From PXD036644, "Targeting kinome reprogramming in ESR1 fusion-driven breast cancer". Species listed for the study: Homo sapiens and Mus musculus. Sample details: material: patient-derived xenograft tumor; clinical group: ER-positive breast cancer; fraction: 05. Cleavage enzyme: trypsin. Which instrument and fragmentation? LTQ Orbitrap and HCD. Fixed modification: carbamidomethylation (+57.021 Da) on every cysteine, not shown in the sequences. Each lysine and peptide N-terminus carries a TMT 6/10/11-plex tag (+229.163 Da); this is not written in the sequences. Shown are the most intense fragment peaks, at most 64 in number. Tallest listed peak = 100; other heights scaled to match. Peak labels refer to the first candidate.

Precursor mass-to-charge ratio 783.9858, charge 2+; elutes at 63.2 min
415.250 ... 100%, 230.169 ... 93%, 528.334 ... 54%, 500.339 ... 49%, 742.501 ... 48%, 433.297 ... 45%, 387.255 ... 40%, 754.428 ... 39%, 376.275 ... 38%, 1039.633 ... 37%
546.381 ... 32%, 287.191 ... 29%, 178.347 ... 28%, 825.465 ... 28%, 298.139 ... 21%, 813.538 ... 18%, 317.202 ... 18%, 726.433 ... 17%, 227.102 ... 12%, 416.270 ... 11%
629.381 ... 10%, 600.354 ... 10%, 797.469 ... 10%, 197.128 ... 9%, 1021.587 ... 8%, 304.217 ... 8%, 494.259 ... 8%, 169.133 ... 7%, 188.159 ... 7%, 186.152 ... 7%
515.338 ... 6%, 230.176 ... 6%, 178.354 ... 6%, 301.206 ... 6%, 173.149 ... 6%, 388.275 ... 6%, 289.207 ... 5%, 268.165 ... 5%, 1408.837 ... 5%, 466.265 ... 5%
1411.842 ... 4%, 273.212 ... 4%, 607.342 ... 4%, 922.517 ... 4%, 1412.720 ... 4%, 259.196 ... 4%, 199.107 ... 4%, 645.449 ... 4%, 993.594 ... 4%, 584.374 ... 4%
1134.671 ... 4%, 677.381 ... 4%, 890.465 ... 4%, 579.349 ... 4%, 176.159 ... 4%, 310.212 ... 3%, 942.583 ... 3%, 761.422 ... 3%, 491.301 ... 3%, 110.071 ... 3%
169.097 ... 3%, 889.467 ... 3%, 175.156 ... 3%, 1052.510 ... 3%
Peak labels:
| m/z | ion |
|---|---|
| 376.275 | y1 |
| 433.297 | y2 |
| 546.381 | y3 |
| 645.449 | y4 |
| 742.501 | y5 |
| 813.538 | y6 |
| 942.583 | y7 |
| 1039.633 | y8 |
| 287.191 | b1 |
| 415.250 | b2 |
| 528.334 | b3 |
| 754.428 | b5 |
| 825.465 | b6 |
| 922.517 | b7 |
| 1021.587 | b8 |
| 1134.671 | b9 |
| 416.270 | y2-NH3 |
| 259.196 | a1 |
| 387.255 | a2 |
| 500.339 | a3 |
| 726.433 | a5 |
| 797.469 | a6 |
| 993.594 | a8 |
| 169.097 | AP internal |
| 169.133 | PV-CO internal |
| 197.128 | PV internal |
| 199.107 | PE-CO internal |
| 227.102 | PE internal |
| 268.165 | APV internal |
| 298.139 | PEA internal |
| 310.212 | PVI internal |
| 494.259 | PEAPV internal |
| 607.342 | PEAPVI internal |
| 230.169 | tag ion |
Candidates:
1) GQLPEAPVIGK 0.99
Modified residues: only the fixed ones | Monoisotopic mass: 1565.9547 Da | Precursor mass error: +1.5 ppm | Bonds covered: 10 of 10 | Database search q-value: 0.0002 | Protein: Double-stranded RNA-specific adenosine deaminase (ADAR, P55265) | Residues: 49-59 | Species: Homo sapiens | Neutral mass: 1565.957 Da
Probable co-eluting peptide: SVVNMEWDK, charge 2, m/z 783.42; its peaks: y2 491.301, b3 515.338, b4 629.381, y3 677.381, b6 889.467